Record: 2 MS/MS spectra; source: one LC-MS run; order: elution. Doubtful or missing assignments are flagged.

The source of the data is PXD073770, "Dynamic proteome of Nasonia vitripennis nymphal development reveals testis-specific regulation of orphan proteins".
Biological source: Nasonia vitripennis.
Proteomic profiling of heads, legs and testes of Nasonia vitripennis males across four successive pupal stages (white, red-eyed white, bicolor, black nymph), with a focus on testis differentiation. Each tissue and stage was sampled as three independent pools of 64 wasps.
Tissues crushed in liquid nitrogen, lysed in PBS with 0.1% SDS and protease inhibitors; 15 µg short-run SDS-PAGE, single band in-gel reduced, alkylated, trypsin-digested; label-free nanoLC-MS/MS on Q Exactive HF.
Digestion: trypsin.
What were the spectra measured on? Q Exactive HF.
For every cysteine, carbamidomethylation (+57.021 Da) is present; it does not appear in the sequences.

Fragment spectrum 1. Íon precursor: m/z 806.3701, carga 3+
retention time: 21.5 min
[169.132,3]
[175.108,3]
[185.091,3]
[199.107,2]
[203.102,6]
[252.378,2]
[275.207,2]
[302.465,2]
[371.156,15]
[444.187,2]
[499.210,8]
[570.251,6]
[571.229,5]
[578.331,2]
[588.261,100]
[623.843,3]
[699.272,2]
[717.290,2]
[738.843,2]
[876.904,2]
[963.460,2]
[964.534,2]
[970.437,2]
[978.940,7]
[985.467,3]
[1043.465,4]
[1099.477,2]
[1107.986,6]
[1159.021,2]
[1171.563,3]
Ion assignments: a2 175.108, b2-H2O 185.091, b2 203.102, y2 275.207, y14-H2O²⁺ 876.904, y7 970.437, y16²⁺ 978.940, y17²⁺ 1043.465, y18-NH3²⁺ 1099.477, y18²⁺ 1107.986
Proposed peptide: TTEEGEQTDKITNECENYKK
Certainty: 85%
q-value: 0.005
Neutral mass: 2416.088 Da

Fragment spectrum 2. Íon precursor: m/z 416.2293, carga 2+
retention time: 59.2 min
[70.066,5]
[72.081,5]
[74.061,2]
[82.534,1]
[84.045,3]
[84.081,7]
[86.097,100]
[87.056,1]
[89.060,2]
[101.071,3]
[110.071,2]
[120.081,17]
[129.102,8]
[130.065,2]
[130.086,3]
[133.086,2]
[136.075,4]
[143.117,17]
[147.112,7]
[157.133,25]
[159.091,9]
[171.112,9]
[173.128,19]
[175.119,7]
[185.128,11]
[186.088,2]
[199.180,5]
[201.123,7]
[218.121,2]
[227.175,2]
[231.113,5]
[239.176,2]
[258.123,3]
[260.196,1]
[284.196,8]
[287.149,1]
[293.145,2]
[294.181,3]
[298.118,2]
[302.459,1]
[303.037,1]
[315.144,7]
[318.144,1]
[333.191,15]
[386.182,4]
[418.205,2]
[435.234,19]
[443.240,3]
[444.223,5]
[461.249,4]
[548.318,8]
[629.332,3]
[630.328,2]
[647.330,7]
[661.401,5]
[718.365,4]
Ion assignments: none made
Proposed peptide: unassigned
Neutral mass: 830.444 Da